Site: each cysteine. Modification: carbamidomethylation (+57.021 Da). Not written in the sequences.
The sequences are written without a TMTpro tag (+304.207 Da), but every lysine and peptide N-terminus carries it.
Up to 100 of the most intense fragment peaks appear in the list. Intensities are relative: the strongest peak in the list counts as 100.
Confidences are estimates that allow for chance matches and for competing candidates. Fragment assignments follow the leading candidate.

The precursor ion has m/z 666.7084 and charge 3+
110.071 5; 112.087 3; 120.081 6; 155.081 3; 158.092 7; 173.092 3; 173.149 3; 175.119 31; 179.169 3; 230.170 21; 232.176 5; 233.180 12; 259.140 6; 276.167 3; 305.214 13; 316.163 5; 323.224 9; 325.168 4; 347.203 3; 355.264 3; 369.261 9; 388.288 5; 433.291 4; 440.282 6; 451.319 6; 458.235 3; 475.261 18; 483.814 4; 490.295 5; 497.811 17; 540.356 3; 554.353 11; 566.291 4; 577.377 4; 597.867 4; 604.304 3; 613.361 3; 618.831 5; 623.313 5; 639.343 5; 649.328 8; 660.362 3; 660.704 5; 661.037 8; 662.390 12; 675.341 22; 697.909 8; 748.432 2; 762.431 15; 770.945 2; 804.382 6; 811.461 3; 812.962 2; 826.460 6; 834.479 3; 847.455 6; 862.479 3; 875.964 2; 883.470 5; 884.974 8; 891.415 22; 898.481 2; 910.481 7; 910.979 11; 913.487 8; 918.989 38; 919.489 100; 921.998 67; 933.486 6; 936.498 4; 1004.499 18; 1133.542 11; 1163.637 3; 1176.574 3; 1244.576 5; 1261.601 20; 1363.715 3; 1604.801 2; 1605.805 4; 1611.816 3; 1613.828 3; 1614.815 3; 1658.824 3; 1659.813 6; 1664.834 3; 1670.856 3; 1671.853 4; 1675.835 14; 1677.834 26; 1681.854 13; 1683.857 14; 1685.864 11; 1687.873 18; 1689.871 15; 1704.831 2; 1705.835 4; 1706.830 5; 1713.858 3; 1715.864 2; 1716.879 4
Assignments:
175.119  y1 +R
276.167  y2 +T
347.203  y3 +A
475.261  y4 +Q
604.304  y5 +E
675.341  y6 +A
804.382  y7 +E
891.415  y8 +S
1004.499  y9 +L
1133.542  y10 +E
1261.601  y11 +Q
369.261  b1++ +K
433.291  b2++ +Q
497.811  b3++ +E
554.353  b4++ +L
597.867  b5++ +S
662.390  b6++ +E
697.909  b7++ +A
762.431  b8++ +E
826.460  b9++ +Q
158.092  y1-NH3
259.140  y2-NH3
458.235  y4-NH3
1244.576  y11-NH3
660.704  parent-H2O+++
661.037  parent-NH3+++
112.087  Imm-R-NH3
305.214  tag ion
Peptide matches: {"KQELSEAEQATR": "99%"}
PTMs: only the fixed ones; Theoretical neutral mass: 1997.1039 Da; Precursor mass error: -0.2 ppm; Bond coverage: 11 of 11; Protein: Complement C3 (C3, P01024); Protein's organism: Homo sapiens; Observed mass: 1997.103 Da; Stretches of unproven order: none

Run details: The sample material stems from Homo sapiens. Proteolysis: trypsin. The peptide ions were fragmented by HCD; the mass spectrometer was Orbitrap Exploris 480.